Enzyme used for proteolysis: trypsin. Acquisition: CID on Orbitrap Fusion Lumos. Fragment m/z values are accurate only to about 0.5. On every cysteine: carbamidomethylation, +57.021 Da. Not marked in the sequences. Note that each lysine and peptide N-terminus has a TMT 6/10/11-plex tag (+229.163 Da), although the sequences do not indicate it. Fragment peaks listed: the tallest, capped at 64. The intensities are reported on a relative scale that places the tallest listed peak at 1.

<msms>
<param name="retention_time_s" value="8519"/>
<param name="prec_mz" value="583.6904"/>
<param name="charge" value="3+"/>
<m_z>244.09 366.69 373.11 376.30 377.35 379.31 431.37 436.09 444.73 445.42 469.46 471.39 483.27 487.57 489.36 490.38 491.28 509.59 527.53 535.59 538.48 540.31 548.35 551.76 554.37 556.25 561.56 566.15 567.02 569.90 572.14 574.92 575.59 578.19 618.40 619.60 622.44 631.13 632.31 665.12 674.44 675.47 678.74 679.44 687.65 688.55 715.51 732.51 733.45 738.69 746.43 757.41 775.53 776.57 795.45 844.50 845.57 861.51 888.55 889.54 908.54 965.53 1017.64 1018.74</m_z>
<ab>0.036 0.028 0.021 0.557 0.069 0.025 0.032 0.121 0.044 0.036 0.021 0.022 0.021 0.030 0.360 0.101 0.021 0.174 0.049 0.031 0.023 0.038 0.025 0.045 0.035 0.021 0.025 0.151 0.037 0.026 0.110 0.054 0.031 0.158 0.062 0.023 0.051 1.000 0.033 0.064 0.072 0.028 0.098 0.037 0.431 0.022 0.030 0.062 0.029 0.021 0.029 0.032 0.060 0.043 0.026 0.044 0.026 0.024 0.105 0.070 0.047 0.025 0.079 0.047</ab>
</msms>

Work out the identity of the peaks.
* 376.30 = y1
* 489.36 = y2
* 618.40 = y3
* 732.51 = y4
* 861.51 = y5
* 538.48 = y7^2
* 674.44 = b4
* 775.53 = b5
* 888.55 = b6
* 1017.64 = b7
* 509.59 = b7^2
* 566.15 = b8^2
* 631.13 = b9^2
* 687.65 = b10^2
* 471.39 = y2-18
* 436.09 = b6-18^2
* 377.35 = y1 iso1
* 490.38 = y2 iso1
* 675.47 = b4 iso1
* 733.45 = y4 iso1
* 889.54 = b6 iso1
* 1018.74 = b7 iso1

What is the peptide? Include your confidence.
AFLLTIENELK [99%]

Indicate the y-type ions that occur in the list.
y1, y2, y3, y4, y5 and y7.

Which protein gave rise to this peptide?
Kinesin-like protein KIF20B (KIF20B, Q96Q89), residues 889 to 899.